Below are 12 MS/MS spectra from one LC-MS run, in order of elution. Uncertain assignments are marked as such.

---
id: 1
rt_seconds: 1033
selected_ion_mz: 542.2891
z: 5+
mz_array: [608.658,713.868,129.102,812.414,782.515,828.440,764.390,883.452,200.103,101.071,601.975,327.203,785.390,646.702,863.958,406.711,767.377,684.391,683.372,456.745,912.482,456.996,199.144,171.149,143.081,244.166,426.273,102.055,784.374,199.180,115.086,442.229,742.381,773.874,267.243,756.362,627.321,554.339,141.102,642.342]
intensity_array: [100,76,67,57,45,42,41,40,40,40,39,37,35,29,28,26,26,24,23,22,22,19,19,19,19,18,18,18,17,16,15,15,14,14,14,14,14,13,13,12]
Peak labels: 101.071 [immonium Q]; 102.055 [immonium E]; 115.086 [a2]; 143.081 [b2]; 327.203 [internal-KTP]; 608.658 [y15^3]; 627.321 [b6]; 713.868 [y11^2]; 764.390 [y12^2]; 767.377 [b8-H2O]; 785.390 [b8]; 828.440 [y13^2]; 863.958 [y14^2]; 912.482 [y15^2]
Candidate sequences:
1) AAARQEASVPAKTPEELQQEELRR, 90%
Calculated mass: 2706.4049 Da
Precursor mass error: +1.6 ppm
Share of listed intensity explained: 44%
Species: Akkermansia muciniphila

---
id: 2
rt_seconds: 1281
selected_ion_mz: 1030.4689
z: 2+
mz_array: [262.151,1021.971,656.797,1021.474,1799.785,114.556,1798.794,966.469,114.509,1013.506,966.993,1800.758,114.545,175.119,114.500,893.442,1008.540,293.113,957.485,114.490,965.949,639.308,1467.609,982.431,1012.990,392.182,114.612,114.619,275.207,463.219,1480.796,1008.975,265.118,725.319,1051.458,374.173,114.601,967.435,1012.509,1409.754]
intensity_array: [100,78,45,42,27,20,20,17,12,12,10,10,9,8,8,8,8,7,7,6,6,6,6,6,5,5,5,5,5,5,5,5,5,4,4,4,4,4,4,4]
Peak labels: 175.119 [y1]; 262.151 [y2]; 265.118 [a2]; 293.113 [b2]; 374.173 [b3-H2O]; 392.182 [b3]; 463.219 [b4]; 656.797 [y11^2]; 725.319 [y6]; 965.949 [y17^2]; 1467.609 [y13-NH3]; 1798.794 [b16]; 1799.785 [b16 13C]
Candidate sequences:
1) EYVALGDNSTRENSFDSR, 90%
Calculated mass: 2058.9243 Da
Precursor mass error: -0.5 ppm
Share of listed intensity explained: 44%
Species: Akkermansia muciniphila

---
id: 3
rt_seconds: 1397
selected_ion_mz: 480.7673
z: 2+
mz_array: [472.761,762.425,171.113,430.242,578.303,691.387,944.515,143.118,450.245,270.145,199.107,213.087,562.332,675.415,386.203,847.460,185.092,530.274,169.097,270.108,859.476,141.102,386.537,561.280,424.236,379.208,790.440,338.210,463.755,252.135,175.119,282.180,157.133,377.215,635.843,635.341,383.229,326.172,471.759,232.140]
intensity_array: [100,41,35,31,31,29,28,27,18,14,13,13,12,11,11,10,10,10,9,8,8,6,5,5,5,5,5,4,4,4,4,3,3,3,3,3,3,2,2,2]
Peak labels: 141.102 [internal-PA-CO]; 169.097 [internal-PA]; 171.113 [a2]; 175.119 [y1]; 199.107 [b2]; 232.140 [y2]; 252.135 [b3-H2O]; 270.145 [b3]; 282.180 [internal-PAL]; 379.208 [y3]; 383.229 [b4]; 430.242 [y8^2]; 450.245 [y4]; 471.759 [precursor-H2O^2]; 561.280 [y5-NH3]; 578.303 [y5]; 691.387 [y6]; 762.425 [y7]; 859.476 [y8]
Candidate sequences:
1) TPALQAFGR, 99%
Calculated mass: 959.5189 Da
Precursor mass error: +1.2 ppm
Share of listed intensity explained: 49%
Species: Akkermansia muciniphila
Another precursor seems to contribute: AVLPDPGDLGKTTR, charge 3, m/z 480.60; its peaks: 377.215 [y3]; 562.332 [y5]; 675.415 [y6]; 790.440 [y7]; 847.460 [y8]; 944.515 [y9]

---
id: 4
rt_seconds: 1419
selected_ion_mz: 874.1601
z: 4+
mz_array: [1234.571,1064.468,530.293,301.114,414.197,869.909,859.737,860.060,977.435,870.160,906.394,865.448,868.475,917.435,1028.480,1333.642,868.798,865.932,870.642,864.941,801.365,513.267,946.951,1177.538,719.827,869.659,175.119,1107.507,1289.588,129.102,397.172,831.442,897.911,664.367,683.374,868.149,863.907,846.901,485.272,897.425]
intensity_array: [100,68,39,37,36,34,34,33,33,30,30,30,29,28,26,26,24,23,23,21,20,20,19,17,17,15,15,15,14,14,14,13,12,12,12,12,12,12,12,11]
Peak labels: 129.102 [a2]; 175.119 [y1]; 719.827 [b13^2]; 801.365 [b14^2]; 846.901 [y13^2]; 859.737 [y21^3]; 869.659 [precursor-H2O^4]; 869.909 [precursor-NH3^4]; 870.160 [precursor-NH3^4 13C]; 897.425 [y14^2]; 917.435 [b8]; 946.951 [y15^2]; 977.435 [y24^3]; 1028.480 [y16^2]; 1064.468 [b27^3]
Candidate sequences:
1) GVNRHESHPETGHYVTPEQMEEEVRMMKR, 90%
Calculated mass: 3492.6085 Da
Precursor mass error: +0.8 ppm
Share of listed intensity explained: 38%
Species: Akkermansia muciniphila

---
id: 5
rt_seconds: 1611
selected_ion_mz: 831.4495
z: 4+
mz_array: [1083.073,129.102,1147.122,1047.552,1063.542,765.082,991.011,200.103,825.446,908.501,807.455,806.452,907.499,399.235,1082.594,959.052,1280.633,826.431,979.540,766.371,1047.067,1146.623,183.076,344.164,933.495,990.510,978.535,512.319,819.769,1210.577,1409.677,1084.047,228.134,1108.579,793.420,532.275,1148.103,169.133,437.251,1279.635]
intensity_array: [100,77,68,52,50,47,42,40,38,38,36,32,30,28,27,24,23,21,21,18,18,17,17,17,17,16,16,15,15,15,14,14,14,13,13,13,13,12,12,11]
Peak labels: 129.102 [y1-H2O]; 228.134 [b2]; 532.275 [y10^2]; 766.371 [y7]; 959.052 [b18^2]; 1063.542 [y10]; 1210.577 [y11]
Candidate sequences:
1) VQGQAPVKPLPYKPVVSQPVM[Oxidation]PSIGAQSFEK, 60%
2) anything else, 40%
Another precursor seems to contribute: AQKAIDTLKLEGDEATGAQIVYR, charge 3, m/z 830.78; its peaks: 200.103 [b2]; 399.235 [b4]; 437.251 [y3]; 512.319 [b5]; 806.452 [y7]; 907.499 [y8]; 978.535 [y9]; 1279.635 [y12]

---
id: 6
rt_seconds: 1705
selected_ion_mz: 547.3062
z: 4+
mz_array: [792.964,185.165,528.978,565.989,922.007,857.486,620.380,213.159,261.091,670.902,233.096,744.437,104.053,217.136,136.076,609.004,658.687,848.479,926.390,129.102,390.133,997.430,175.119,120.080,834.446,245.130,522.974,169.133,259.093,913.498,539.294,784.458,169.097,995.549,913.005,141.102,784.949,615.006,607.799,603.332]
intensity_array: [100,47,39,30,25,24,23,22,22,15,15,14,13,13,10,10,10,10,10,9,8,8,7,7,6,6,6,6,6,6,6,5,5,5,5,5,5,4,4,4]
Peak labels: 104.053 [immonium M]; 120.080 [immonium F]; 175.119 [y1]; 185.165 [a2]; 213.159 [b2]; 217.136 [internal-LM-CO]; 233.096 [internal-ME-CO]; 245.130 [internal-LM]; 259.093 [internal-EE]; 261.091 [internal-ME]; 390.133 [internal-MEE]; 528.978 [y13^3]; 615.006 [y15^3]; 620.380 [y10^2]; 658.687 [y16^3]; 670.902 [y11^2]; 744.437 [y12^2]; 784.458 [y13-NH3^2]; 792.964 [y13^2]; 848.479 [y14-H2O^2]; 857.486 [y14^2]; 913.005 [y15-H2O^2]; 913.498 [y15-NH3^2]; 922.007 [y15^2]
Candidate sequences:
1) VLMEEPFTPKELKEAIRR, 90%
Calculated mass: 2185.1929 Da
Precursor mass error: +1.3 ppm
Share of listed intensity explained: 78%
Species: Akkermansia muciniphila

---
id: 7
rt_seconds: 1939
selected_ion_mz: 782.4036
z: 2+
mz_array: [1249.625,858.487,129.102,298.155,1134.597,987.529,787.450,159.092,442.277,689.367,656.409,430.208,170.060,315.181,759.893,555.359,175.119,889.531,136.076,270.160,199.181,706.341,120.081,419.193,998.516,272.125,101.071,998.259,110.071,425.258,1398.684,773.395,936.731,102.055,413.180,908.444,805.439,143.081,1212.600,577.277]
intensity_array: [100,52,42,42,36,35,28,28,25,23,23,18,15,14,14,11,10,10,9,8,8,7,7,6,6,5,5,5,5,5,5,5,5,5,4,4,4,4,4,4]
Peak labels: 102.055 [immonium E]; 120.081 [immonium F]; 159.092 [immonium W]; 175.119 [y1]; 298.155 [b2-NH3]; 315.181 [b2]; 413.180 [b3-NH3]; 430.208 [b3]; 442.277 [y4]; 555.359 [y5]; 577.277 [b4]; 656.409 [y6]; 689.367 [y12^2]; 773.395 [precursor-H2O^2]; 787.450 [y7]; 858.487 [y8]; 987.529 [y9]; 1134.597 [y10]; 1249.625 [y11]
Candidate sequences:
1) WKDFEAMTLPVAR, 99%
Calculated mass: 1562.7915 Da
Precursor mass error: +0.7 ppm
Share of listed intensity explained: 73%
Species: Akkermansia muciniphila

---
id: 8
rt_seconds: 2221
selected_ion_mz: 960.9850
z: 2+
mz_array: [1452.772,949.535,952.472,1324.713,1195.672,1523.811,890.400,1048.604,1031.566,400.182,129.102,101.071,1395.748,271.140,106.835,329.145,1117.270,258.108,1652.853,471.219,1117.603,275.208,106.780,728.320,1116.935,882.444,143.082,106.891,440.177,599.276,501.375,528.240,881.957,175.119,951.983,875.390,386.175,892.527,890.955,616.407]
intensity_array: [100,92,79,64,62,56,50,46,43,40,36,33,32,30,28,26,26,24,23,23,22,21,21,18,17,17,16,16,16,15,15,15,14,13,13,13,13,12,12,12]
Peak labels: 175.119 [y1]; 386.175 [b3]; 890.400 [b7]; 951.983 [precursor-H2O^2]; 952.472 [precursor-NH3^2]; 1031.566 [y8]
Candidate sequences:
1) NRDEIFDKLFFTGYR, 60%
2) anything else, 40%

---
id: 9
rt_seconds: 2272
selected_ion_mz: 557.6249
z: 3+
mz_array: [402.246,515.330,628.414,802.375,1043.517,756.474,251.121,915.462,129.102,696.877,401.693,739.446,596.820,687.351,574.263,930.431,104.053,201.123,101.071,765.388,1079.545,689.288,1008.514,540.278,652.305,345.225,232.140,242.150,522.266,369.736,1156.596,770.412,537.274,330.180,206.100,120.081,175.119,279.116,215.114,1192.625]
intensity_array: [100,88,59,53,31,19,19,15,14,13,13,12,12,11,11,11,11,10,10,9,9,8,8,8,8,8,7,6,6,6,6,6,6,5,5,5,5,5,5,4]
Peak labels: 104.053 [immonium M]; 120.081 [immonium F]; 175.119 [y1]; 251.121 [a2]; 279.116 [b2]; 537.274 [y4]; 540.278 [y9^2]; 596.820 [y10^2]; 652.305 [y5]; 696.877 [y12^2]; 765.388 [y6]; 770.412 [y13^2]; 1008.514 [y8]; 1079.545 [y9]; 1192.625 [y10]
Candidate sequences:
1) MFSLLADKLDNTFR, 99%
Calculated mass: 1669.8498 Da
Precursor mass error: +1.8 ppm
Share of listed intensity explained: 20%
Species: Akkermansia muciniphila
Another precursor seems to contribute: IKDCGGIDLQILGIGR, charge 3, m/z 557.65; its peaks: 232.140 [y2]; 345.225 [y3]; 402.246 [y4]; 515.330 [y5]; 574.263 [b6]; 628.414 [y6]; 687.351 [b7]; 756.474 [y7]; 802.375 [b8]; 915.462 [b9]; 1043.517 [b10]; 1156.596 [b11]

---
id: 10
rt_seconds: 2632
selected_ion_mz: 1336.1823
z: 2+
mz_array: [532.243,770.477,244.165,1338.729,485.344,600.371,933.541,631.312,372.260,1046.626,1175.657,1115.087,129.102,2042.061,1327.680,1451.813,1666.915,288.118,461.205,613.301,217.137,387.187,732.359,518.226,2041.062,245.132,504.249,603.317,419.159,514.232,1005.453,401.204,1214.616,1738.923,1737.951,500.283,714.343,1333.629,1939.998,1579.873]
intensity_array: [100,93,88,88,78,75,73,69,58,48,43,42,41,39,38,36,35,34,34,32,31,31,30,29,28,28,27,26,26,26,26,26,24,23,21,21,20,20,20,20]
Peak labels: 129.102 [y1-H2O]; 217.137 [a2]; 244.165 [y2]; 245.132 [b2]; 288.118 [internal-TDA]; 372.260 [y3]; 387.187 [internal-TDAV]; 401.204 [internal-LTDA]; 461.205 [b4]; 485.344 [y4]; 504.249 [a5]; 514.232 [b5-H2O]; 532.243 [b5]; 600.371 [y5]; 603.317 [a6]; 613.301 [b6-H2O]; 631.312 [b6]; 714.343 [b7-H2O]; 732.359 [b7]; 770.477 [y7]; 933.541 [y8]; 1005.453 [b10]; 1046.626 [y9]; 1175.657 [y10]; 1333.629 [b13]; 1338.729 [y11]; 1451.813 [y12]; 1579.873 [y13]; 1666.915 [y14]; 1737.951 [y15]; 1939.998 [y17]; 2041.062 [y18]; 2042.061 [y18 13C]
Candidate sequences:
1) MLTDAVTSDASQIYELYGIDIKPK, 99%
Calculated mass: 2670.3462 Da
Precursor mass error: +1.4 ppm
Share of listed intensity explained: 88%
Species: Akkermansia muciniphila

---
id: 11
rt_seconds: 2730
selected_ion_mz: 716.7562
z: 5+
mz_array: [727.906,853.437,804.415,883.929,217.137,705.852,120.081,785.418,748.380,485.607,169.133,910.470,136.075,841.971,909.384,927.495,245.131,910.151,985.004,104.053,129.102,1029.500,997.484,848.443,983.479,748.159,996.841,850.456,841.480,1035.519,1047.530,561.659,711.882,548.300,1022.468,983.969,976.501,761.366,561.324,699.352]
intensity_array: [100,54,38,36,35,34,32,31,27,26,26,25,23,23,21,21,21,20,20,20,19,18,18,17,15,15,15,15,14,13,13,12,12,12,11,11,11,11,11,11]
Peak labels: 104.053 [immonium M]; 120.081 [immonium F]; 129.102 [y1-H2O]; 136.075 [immonium Y]; 217.137 [a2]; 245.131 [b2]; 548.300 [y5]; 705.852 [y12^2]; 761.366 [y13-NH3^2]; 804.415 [y21^3]; 853.437 [y22^3]; 883.929 [y15^2]; 909.384 [b8]; 910.151 [y24^3]; 976.501 [y8]; 983.479 [y17^2]; 996.841 [y26^3]; 1022.468 [b9]; 1047.530 [y9]
Candidate sequences:
1) LMMTDPYGIFGIFKAQPMQPEHAEWLAACRK, 90%
Calculated mass: 3578.7335 Da
Precursor mass error: +3.1 ppm
Share of listed intensity explained: 49%
Species: Akkermansia muciniphila

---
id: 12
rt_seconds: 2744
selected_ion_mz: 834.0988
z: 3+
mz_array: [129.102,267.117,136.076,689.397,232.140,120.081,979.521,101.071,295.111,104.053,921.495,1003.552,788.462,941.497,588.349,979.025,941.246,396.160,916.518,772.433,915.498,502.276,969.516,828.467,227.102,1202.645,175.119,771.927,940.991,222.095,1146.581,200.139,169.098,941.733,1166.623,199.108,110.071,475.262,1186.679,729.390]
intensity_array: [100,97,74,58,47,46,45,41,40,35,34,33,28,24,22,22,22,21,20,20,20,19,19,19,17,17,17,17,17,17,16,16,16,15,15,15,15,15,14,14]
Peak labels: 101.071 [immonium Q]; 175.119 [y1]; 689.397 [y6]; 729.390 [y7-NH3]; 771.927 [y15^2]; 772.433 [y15^2 13C]; 828.467 [y16^2]; 921.495 [y18^2]; 979.025 [y19^2]; 979.521 [y19^2 13C]; 1202.645 [y12]
Candidate sequences:
1) NSDNIDDAILNIGEAAKGLAQTTR, 90%
Calculated mass: 2499.2565 Da
Precursor mass error: +7.2 ppm
Share of listed intensity explained: 26%
Species: Akkermansia muciniphila

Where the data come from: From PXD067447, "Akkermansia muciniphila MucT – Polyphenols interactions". Species of origin: Akkermansia muciniphila ATCC BAA-835. Cell pellets lysed by sonication in Tris buffer, proteins reduced, alkylated and trypsin digested; peptides analysed by nanoLC-MS/MS on an nLC1000 with an Orbitrap Exploris 480. Enzymatic digestion was performed using trypsin. For these measurements the instrument was Orbitrap Exploris 480 and fragmentation was done by HCD.